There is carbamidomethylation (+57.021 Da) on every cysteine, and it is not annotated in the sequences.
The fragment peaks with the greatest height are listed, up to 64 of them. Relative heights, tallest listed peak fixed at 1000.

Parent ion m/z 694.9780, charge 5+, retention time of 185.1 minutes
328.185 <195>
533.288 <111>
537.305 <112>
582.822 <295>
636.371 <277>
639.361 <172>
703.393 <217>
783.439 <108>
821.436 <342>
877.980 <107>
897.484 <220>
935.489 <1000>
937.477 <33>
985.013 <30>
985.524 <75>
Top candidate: VKLSTNHGDIVLQLDAEKAPLTTENFVQYVK
Match probability: 0.90
Monoisotopic mass: 3469.8457 Da
Precursor error: +2.3 ppm
Intensity explained: 52%
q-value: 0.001
Stretches of unproven order: V1-I10, L14-E24, Q28-K31
Peak labels: 537.305 is y4+, 636.371 is y5+, 783.439 is y6+, 897.484 is y7+, 533.288 is b10++, 582.822 is b11++, 639.361 is b12++, 703.393 is b13++, 328.185 is DIV internal

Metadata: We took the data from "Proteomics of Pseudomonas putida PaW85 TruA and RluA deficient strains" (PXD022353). Source species: Pseudomonas putida KT2440. Experimental condition: strain: PaW85 (KT2440 isogenic); material: whole cells; genotype: truA deletion; medium: M9 glucose + casamino acids; time: mid-log phase. Protease: trypsin. MS/MS acquired on LTQ Orbitrap XL.